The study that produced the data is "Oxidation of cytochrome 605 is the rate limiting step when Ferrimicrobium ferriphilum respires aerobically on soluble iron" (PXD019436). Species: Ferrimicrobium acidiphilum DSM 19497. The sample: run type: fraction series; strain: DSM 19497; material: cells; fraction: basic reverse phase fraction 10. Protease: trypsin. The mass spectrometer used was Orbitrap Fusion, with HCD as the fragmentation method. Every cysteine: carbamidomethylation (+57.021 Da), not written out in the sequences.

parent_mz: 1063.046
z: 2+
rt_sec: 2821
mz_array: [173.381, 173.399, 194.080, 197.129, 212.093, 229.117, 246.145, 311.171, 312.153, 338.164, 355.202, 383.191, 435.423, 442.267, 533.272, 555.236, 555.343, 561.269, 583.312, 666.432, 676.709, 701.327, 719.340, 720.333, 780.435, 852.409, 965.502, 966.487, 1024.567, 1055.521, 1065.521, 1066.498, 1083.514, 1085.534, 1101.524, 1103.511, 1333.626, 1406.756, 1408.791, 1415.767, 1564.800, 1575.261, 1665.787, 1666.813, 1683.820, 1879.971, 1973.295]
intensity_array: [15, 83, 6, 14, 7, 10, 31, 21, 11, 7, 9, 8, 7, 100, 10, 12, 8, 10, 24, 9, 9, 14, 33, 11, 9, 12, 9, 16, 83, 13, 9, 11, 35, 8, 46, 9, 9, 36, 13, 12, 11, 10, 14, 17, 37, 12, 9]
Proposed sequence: GDFQIGTPEGVPLGSDIPVNL (90%)
PTMs: none | Theoretical neutral mass: 2124.0739 Da | Cleavages seen: 6 of 20 | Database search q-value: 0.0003 | Protein: Uncharacterized protein (FEAC_01460, A0A0D8FYK0) | Protein positions: 55-75
Labelled peaks: y(2) = 246.145, y(4) = 442.267, y(5) = 555.343, y(10) = 1024.567, y(14) = 1406.756, y(16) = 1564.800, b(5) = 561.269, b(7) = 719.340, b(11) = 1101.524, b(17) = 1683.820, b(19) = 1879.971, y(2)-NH3 = 229.117, b(7)-H2O = 701.327, b(11)-H2O = 1083.514, b(17)-H2O = 1665.787, b(17)-NH3 = 1666.813, a(5) = 533.272, internal VP = 197.129, internal PVN = 311.171, internal PEGV = 383.191, internal PLGSDI = 583.312